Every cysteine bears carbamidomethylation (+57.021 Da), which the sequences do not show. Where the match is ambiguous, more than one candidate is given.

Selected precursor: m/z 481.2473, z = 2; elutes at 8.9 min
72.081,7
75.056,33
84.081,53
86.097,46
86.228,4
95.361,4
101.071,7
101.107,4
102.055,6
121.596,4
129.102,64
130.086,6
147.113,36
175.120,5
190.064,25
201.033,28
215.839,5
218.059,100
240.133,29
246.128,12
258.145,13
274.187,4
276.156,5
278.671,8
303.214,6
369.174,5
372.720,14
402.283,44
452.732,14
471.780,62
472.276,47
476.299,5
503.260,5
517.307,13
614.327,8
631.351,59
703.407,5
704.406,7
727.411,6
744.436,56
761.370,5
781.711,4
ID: GCINDVKR, very high
Formula: C38H68N14O13S
Calculated monoisotopic mass: 960.4811 Da
Measured neutral mass: 960.480 Da
Assignments: 72.081 is imm V; 84.081 is imm K-NH3; 86.097 is imm L/I; 101.107 is imm K; 175.120 is y1; 190.064 is a2; 218.059 is b2; 303.214 is y2; 372.720 is y6 2+; 402.283 is y3; 452.732 is y7 2+; 517.307 is y4; 614.327 is y5-NH3; 631.351 is y5; 727.411 is y6-NH3; 744.436 is y6

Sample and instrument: The proteins were cleaved with trypsin. The data come from Q Exactive HF.